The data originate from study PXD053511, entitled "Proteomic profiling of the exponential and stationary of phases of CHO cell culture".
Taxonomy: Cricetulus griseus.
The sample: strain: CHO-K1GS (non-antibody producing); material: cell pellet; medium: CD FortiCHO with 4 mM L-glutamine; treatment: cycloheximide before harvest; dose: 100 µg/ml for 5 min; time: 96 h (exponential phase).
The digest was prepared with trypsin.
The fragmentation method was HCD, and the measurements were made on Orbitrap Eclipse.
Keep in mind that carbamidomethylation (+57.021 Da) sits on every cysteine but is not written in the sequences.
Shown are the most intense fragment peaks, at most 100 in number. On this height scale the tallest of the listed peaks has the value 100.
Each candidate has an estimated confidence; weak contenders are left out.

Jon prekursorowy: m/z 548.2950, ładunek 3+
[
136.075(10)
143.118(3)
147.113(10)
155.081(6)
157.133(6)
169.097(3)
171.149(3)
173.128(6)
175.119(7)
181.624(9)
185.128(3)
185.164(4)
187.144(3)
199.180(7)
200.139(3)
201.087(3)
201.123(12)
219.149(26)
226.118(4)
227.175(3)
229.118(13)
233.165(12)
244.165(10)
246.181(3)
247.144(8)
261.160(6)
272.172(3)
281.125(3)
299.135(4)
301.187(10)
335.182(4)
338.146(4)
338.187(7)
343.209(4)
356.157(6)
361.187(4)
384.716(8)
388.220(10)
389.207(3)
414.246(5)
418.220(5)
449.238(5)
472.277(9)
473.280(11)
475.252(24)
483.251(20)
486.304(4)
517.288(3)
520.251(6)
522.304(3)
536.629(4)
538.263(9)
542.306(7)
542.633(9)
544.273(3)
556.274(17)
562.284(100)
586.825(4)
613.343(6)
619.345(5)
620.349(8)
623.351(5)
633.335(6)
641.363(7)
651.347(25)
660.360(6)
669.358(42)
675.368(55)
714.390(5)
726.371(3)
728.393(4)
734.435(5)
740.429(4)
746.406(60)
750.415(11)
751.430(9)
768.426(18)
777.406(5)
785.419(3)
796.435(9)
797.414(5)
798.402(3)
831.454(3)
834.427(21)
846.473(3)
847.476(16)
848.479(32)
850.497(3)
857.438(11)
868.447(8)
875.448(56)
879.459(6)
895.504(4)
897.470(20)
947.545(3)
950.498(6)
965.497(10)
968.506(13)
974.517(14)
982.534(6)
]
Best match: GPGGSSLLVEALSSSGPK
Match confidence: 98%
Modified residues: none | Error: +3.5 ppm | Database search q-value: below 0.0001 | From protein: Translational activator of cytochrome c oxidase 1 (LOC100773890, G3HGE9) | Measured neutral mass: 1641.863 Da | Order not fixed by the main ion series: G1-P2, G3-S5, S6-L7
Assigned peaks: 147.113 (y_1), 155.081 (b_2), 157.133 (internal AL-CO), 173.128 (internal SL-CO), 185.128 (internal AL), 199.180 (internal LL-CO), 201.087 (internal EA), 201.123 (internal SL), 227.175 (internal LL), 229.118 (internal VE), 244.165 (y_2), 299.135 (internal PGGS), 301.187 (y_3), 338.146 (b_5-H2O), 338.187 (y_7++), 356.157 (b_5), 388.220 (y_4), 475.252 (y_5), 538.263 (b_7-H2O), 544.273 (y_6-H2O), 556.274 (b_7), 562.284 (y_6), 641.363 (a_8), 651.347 (b_8-H2O), 669.358 (b_8), 675.368 (y_7), 728.393 (y_8-H2O), 740.429 (a_9), 746.406 (y_8), 750.415 (b_9-H2O), 768.426 (b_9), 857.438 (y_9-H2O), 875.448 (y_9), 879.459 (b_10-H2O), 897.470 (b_10), 950.498 (b_11-H2O), 968.506 (b_11), 974.517 (y_10)
Apparently also in the isolation window: FVNLFPEVK (2+, m/z 546.81): 246.181 (y_2), 247.144 (b_2), 361.187 (b_3), 472.277 (y_4), 619.345 (y_5), 846.473 (y_7)